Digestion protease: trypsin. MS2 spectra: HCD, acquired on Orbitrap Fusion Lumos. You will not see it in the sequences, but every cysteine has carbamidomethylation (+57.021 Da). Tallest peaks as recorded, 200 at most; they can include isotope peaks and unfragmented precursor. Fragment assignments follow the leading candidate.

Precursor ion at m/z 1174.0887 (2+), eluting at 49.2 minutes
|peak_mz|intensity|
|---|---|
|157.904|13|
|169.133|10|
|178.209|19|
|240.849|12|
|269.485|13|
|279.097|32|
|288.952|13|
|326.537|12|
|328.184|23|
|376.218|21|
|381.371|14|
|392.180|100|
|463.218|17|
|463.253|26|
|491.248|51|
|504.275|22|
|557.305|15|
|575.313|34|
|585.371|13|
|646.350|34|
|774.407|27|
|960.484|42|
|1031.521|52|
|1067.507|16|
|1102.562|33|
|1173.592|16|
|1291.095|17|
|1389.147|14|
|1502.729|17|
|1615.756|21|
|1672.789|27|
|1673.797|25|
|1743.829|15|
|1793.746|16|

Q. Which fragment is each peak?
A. 279.097 b2, 328.184 int(DLV), 376.218 y4, 392.180 b3, 463.253 a4, 491.248 b4, 504.275 y5, 557.305 y6-18, 575.313 y6, 646.350 y7, 774.407 y8, 960.484 y9, 1031.521 y10, 1102.562 y11, 1672.789 y19, 1673.797 y19 13C, 1743.829 y20

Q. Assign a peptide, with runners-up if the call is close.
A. YDLVIAGGGPSGSAAAWQAAQTGAK
How sure: 0.99
Lower-ranked matches: none close